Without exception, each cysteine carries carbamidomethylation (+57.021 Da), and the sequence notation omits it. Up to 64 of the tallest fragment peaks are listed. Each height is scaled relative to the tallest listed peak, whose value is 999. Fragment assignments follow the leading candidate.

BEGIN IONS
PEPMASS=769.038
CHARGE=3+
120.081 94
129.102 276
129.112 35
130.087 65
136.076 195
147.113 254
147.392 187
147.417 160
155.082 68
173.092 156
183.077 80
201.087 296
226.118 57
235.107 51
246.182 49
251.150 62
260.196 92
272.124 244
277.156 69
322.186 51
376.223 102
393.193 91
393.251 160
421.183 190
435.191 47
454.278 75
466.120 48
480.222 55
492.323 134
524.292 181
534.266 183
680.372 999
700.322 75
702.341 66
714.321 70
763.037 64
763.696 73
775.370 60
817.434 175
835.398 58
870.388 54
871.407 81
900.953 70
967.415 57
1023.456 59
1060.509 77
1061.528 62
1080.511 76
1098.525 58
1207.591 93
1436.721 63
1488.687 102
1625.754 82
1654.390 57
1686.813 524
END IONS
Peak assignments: 680.372 -> y6; 1686.813 -> y14; 201.087 -> b2; 129.102 -> y1-H2O; 147.113 -> y1; 272.124 -> b3; 136.076 -> Y immonium; 421.183 -> int HPEG; 534.266 -> int PEGHI; 817.434 -> y7; 173.092 -> a2; 1488.687 -> b13; 120.081 -> F immonium; 1207.591 -> y10; 260.196 -> y2; 1625.754 -> b14; 871.407 -> b8; 183.077 -> b2-H2O; 1060.509 -> y9; 1080.511 -> b10-H2O; 454.278 -> y4; 702.341 -> y18^3; 130.087 -> y1-NH3; 763.037 -> prec-H2O^3; 251.150 -> int LH; 775.370 -> y13^2; 1023.456 -> b18^2; 1098.525 -> b10; 835.398 -> y14-NH3^2; 967.415 -> b9-H2O; 480.222 -> int LHDN; 322.186 -> int ALH; 235.107 -> int AY; 435.191 -> b4
Best hit: EAAYALHDNLFNEHPEGHIK
Probability correct: 99%
Explained intensity: 73%
Measured neutral mass: 2304.092 Da
Residues the ladder does not order: E1-A2, A5-L6, N9-L10, N12-E13, P15-E16, G17-H18

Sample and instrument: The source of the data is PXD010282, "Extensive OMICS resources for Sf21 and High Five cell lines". The study's record names Spodoptera frugiperda and Trichoplusia ni. Sample details: strain: High Five; material: cells; extract: tryptic peptides, high pH reversed-phase prefractionated; method: MaxQuant Andromeda peak list, HCD FTMS. The peptides result from digestion with trypsin. Fragment m/z values are singly charged equivalents where a charge could be assigned, and as recorded otherwise.